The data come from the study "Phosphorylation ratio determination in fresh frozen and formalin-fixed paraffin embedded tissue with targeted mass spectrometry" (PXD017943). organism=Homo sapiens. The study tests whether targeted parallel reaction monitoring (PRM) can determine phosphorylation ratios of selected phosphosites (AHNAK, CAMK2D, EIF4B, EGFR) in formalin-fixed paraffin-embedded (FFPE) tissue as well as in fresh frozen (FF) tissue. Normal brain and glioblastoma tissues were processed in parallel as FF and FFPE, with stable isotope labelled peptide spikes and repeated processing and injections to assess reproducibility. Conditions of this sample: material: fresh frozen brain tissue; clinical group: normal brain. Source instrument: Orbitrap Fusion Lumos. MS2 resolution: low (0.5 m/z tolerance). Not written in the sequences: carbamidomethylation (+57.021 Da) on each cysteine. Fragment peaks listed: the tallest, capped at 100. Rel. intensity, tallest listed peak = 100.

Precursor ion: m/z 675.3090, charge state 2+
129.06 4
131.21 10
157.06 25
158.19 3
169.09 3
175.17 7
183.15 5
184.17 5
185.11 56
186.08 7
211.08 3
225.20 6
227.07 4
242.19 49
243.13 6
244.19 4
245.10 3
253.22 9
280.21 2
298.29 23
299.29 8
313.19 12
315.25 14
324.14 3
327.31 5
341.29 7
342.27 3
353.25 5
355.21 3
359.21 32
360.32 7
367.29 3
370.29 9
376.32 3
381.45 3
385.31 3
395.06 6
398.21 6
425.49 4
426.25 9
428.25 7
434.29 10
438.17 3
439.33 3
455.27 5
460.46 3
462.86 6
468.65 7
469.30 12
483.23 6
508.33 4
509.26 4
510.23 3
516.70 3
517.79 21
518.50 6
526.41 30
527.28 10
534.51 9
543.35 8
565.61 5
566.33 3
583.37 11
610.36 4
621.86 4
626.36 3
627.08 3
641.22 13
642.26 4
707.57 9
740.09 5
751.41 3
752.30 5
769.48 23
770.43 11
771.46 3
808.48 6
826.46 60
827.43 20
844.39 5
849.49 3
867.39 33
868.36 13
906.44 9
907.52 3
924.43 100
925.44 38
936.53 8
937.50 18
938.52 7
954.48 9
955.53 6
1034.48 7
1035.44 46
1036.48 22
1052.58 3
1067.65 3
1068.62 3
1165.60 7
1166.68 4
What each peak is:
* 157.06 = a2 or y1-H2O
* 175.17 = y1
* 185.11 = b2
* 280.21 = b3-H2O
* 298.29 = b3
* 341.29 = y3-H2O
* 359.21 = y3
* 360.32 = y3 iso1
* 426.25 = b4
* 428.25 = y4-H3PO4
* 434.29 = y7(2+)
* 455.27 = a5
* 483.23 = b5
* 508.33 = y4-H2O
* 509.26 = y4-NH3
* 517.79 = y9-H2O(2+)
* 526.41 = y4
* 527.28 = y4 iso1
* 534.51 = y10-H3PO4(2+)
* 543.35 = y5-H3PO4
* 583.37 = y10(2+)
* 641.22 = y5
* 642.26 = y5 iso1
* 752.30 = y6-H2O
* 769.48 = y7-H3PO4
* 826.46 = y8-H3PO4
* 827.43 = y8-H3PO4 iso1
* 867.39 = y7
* 868.36 = y7 iso1
* 906.44 = y8-H2O
* 924.43 = y8
* 925.44 = y8 iso1
* 954.48 = y9-H3PO4
* 955.53 = y9-H3PO4 iso1
* 1034.48 = y9-H2O
* 1035.44 = y9-NH3
* 1036.48 = y9-NH3 iso1
* 1052.58 = y9
* 1067.65 = y10-H3PO4
* 1068.62 = y10-H3PO4 iso1
* 1165.60 = y10
* 1166.68 = y10 iso1
Assignment: LAIQGPEDS[Phospho]PSR
Match probability: 90%
Next best: LAIQGPEDSPS[Phospho]R (10%)
Same sequence; the site is what is uncertain.
Modifications: phosphorylation on S9
Chemical formula: C53H89N16O23P
Calculated monoisotopic mass: 1348.6024 Da
Mass error: +0.8 ppm
Matched intensity: 67%
Neutral mass: 1348.603 Da
Order not shown by the fragments: L1-A2, P6-E7, P10-S11